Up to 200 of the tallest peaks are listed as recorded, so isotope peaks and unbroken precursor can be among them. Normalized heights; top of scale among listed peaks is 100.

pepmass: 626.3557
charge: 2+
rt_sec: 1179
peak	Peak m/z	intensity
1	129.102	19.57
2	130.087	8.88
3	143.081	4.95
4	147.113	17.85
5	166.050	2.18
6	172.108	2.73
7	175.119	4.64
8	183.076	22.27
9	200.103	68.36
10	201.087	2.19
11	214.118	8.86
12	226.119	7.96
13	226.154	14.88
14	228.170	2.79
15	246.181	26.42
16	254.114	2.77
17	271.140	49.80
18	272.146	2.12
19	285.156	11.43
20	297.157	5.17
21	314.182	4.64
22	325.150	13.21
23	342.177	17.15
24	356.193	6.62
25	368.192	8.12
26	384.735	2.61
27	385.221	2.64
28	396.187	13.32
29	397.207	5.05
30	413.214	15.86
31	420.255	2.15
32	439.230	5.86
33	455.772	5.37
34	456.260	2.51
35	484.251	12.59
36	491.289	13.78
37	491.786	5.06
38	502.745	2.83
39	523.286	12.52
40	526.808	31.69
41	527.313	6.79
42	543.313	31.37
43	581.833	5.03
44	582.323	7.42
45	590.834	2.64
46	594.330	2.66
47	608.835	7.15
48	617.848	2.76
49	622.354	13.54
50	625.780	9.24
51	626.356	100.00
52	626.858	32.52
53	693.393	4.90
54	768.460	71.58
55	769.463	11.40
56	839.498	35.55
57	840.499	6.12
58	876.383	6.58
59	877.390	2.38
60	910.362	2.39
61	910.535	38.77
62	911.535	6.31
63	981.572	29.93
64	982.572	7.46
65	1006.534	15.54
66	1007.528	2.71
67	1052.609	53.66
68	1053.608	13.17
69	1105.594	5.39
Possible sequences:
1. AQAAAAPKPAEVK 99%
Mass error: -1.1 ppm
Share of listed intensity explained: 92%
Bonds covered: 9 of 12
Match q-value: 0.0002
Peak annotations:
y(1)-H2O	129.102
y(1)-NH3	130.087
int. AA	143.081
y(1)	147.113
a(2)	172.108
b(2)-NH3	183.076
b(2)	200.103
int. AE	201.087
int. AAA	214.118
int. PK	226.154
y(2)-H2O	228.170
y(2)	246.181
b(3)-NH3	254.114
b(3)	271.140
b(3) isotope	272.146
int. AAAA	285.156
a(4)	314.182
b(4)-NH3	325.150
b(4)	342.177
y(7)++	384.735
a(5)	385.221
b(5)-NH3	396.187
int. PAEV	397.207
b(5)	413.214
y(8)++	420.255
y(9)++	455.772
a(6)	456.260
b(6)	484.251
y(10)++	491.289
y(10)++ isotope	491.786
int. PKPAE	523.286
y(11)++	526.808
y(11)++ isotope	527.313
y(5)	543.313
y(12)-H2O++	581.833
y(12)-NH3++	582.323
y(12)++	590.834
p-NH3++	617.848
int. PKPAEV	622.354
p++	626.356
p++ isotope	626.858
y(7)	768.460
y(7) isotope	769.463
y(8)	839.498
y(8) isotope	840.499
y(9)	910.535
y(9) isotope	911.535
y(10)	981.572
y(10) isotope	982.572
b(11)	1006.534
y(11)	1052.609
y(11) isotope	1053.608
b(12)	1105.594

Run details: Species sampled: Toxoplasma gondii RH. Conditions of this sample: strain: RH Δku80 TATi; material: tachyzoites; treatment: biotin; dose: 150 µM; time: 24 h; medium: ED1 medium in human foreskin fibroblasts; extract: streptavidin pulldown. The digest was prepared with trypsin. The measurements were made on Q Exactive.